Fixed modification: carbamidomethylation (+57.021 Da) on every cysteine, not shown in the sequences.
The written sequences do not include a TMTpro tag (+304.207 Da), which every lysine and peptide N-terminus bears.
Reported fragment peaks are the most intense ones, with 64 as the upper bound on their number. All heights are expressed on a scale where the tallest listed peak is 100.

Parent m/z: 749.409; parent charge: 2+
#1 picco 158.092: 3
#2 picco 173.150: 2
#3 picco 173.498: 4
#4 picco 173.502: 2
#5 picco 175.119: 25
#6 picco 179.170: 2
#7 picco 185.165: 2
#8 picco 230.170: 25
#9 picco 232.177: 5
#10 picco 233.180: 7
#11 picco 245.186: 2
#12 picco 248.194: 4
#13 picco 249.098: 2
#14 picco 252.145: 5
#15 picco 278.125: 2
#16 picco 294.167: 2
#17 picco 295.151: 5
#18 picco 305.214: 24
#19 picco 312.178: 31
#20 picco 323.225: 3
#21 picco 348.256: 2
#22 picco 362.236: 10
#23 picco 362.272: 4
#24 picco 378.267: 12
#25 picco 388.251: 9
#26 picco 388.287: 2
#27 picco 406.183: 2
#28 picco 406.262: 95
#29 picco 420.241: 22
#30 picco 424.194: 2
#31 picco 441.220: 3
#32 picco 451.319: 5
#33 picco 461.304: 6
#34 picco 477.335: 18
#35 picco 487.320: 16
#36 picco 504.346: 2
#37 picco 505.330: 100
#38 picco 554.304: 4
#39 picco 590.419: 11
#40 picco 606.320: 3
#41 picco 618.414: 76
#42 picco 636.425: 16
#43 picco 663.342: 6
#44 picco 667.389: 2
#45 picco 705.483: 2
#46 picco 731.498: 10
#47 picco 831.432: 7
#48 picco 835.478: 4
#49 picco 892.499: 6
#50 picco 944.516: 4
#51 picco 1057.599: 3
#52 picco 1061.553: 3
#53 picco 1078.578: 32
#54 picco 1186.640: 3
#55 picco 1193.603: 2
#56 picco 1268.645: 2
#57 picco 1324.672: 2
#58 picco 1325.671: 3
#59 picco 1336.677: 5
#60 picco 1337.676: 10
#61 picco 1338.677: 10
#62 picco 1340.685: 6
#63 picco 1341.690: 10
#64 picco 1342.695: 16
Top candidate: DWGPALLEHR
ID confidence: 99%
Elemental formula: C62[13C]7H105N17[15N]2O18; Calculated mass: 1496.8061 Da; Matched intensity: 26%; Bond coverage: 8 of 9; Taxon: Rattus norvegicus; Order taken from the database: P4-A5
Labelled peaks:
y1-NH3	158.09
y1	175.12
y2-H2O	294.17
y2-NH3	295.15
whole tag	305.21
y2	312.18
b1	420.24
y3-NH3	424.19
y3	441.22
y4	554.30
b2	606.32
b3	663.34
y5	667.39
b5	831.43
y7	835.48
y8	892.50
b6	944.52
b7	1057.60
y9-NH3	1061.55
y9	1078.58
b8	1186.64

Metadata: Sample origin: Rattus norvegicus. Sample conditions: material: whole brain. The protein sample was treated with trypsin for digestion. The fragmentation method was HCD, and the measurements were made on Orbitrap Fusion.